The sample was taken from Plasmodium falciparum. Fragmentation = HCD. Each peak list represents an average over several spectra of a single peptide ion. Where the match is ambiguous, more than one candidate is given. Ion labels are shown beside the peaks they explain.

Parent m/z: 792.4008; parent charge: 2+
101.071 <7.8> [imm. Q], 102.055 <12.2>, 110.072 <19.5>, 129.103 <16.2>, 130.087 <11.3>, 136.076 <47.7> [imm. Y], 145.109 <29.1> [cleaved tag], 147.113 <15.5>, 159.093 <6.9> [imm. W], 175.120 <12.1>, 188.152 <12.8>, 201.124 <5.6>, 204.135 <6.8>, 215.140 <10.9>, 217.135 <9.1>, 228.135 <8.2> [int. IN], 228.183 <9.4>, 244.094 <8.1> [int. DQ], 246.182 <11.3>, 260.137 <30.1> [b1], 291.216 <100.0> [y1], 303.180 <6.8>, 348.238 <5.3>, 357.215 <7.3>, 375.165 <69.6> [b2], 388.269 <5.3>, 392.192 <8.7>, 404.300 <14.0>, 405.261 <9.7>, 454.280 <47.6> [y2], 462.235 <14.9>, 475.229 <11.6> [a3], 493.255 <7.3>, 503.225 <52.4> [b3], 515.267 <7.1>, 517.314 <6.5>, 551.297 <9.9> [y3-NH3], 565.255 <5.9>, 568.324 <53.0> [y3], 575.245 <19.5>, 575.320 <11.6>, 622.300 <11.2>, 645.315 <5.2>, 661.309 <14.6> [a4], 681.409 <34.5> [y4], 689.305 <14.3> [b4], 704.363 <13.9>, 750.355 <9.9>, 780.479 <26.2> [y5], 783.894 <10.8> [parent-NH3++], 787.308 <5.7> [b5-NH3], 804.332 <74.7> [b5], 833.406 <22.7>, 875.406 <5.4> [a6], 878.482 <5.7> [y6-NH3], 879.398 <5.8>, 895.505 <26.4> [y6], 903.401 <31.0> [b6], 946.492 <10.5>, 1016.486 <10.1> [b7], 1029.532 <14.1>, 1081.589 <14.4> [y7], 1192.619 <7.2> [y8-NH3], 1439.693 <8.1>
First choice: (itraq4)-DDQWDVINYK(itraq4)
Probability: 99%
Molecular formula: C66[13C]6H106N16[15N]2O22
Monoisotopic mass: 1582.7871 Da